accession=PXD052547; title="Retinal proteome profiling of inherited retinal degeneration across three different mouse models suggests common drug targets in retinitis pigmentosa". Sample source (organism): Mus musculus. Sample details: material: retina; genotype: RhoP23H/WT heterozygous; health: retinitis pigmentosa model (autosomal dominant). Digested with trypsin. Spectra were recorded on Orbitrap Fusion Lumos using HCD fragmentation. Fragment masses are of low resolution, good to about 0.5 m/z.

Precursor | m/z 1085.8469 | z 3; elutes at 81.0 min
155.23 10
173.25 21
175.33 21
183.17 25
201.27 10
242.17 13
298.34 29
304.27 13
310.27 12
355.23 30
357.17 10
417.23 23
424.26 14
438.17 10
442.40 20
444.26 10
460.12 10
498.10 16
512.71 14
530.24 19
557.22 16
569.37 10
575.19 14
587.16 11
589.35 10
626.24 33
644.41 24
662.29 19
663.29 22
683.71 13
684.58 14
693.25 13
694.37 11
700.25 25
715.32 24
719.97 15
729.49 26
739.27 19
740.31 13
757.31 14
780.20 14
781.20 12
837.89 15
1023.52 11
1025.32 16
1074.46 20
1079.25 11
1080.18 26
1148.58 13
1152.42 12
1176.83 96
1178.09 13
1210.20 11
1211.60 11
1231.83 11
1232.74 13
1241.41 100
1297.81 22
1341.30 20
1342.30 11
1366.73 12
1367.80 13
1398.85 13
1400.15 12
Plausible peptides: none found